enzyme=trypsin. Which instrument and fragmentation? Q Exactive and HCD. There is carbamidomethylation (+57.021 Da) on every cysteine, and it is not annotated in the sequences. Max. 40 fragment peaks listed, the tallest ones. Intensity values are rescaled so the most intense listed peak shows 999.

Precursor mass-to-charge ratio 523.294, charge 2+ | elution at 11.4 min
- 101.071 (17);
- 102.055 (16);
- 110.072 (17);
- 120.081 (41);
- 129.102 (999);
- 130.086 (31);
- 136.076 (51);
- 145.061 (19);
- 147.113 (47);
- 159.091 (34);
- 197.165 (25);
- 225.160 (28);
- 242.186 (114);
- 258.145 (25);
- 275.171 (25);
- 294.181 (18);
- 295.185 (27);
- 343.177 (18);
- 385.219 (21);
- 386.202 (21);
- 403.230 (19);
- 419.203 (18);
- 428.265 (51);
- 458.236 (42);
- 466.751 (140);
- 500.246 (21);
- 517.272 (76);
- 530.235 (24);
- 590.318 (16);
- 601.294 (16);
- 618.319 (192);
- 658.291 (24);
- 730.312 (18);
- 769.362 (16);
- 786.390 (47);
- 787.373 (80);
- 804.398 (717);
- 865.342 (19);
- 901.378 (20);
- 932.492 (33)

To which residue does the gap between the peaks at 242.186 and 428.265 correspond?
Gap of 186.079 observed, consistent with residue mass 186.079 for tryptophan (W).

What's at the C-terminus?
K (lysine).

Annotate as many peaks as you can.
y1 +K 147.113; y2 +Q 275.171; y3 +Q 403.230; y4 +N 517.272; y5 +T 618.319; y6 +W 804.398; y7 +K 932.492; y7²⁺ 466.751; b2 +LK 242.186; b3 +W 428.265; y1-H2O 129.102; y1-NH3 130.086; y2-NH3 258.145; y3-H2O 385.219; y3-NH3 386.202; y4-NH3 500.246; y5-NH3 601.294; y6-H2O 786.390; y6-NH3 787.373; y7-NH3²⁺ 458.236; b2-NH3 225.160; int(WTNQ) 530.235; immonium Q 101.071; immonium W 159.091

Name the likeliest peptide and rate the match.
LKWTNQQK (confidence 0.99)

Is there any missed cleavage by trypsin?
After K2; 1 in total.

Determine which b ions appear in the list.
b2 and b3.